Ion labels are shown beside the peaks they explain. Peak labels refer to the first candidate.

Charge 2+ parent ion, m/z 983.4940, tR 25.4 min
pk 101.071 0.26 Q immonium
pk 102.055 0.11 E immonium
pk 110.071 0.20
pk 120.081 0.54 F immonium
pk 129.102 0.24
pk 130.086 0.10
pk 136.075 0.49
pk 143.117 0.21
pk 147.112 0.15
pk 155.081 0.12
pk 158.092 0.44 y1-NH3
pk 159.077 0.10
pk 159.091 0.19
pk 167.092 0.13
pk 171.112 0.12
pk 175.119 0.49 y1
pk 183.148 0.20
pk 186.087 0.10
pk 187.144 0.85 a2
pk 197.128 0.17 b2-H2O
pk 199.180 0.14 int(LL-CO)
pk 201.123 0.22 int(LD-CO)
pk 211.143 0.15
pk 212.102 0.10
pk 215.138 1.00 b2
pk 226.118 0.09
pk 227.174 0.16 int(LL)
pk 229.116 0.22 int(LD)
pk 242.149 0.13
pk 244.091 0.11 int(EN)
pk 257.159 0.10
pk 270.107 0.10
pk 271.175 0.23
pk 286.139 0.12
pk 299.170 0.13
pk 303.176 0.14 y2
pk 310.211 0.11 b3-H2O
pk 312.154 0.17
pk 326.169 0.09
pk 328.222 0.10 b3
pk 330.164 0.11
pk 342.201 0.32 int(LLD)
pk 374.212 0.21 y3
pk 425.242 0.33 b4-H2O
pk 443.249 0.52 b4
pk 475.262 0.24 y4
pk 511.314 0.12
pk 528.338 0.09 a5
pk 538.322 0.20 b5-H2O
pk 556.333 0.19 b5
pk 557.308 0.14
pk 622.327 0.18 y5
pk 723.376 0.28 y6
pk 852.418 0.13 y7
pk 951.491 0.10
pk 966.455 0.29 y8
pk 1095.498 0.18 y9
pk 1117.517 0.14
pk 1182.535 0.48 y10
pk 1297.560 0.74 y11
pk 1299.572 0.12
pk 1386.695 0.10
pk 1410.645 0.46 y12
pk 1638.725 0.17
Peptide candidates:
1. TLLDLLDSENETFTAQR [99%]
Calculated mass: 1964.9691 Da; Matched intensity: 68%; Cleavages seen: 15 of 16; Observed mass: 1964.973 Da

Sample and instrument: Proteolytic enzyme: trypsin. Data were collected with HCD fragmentation on Q Exactive HF.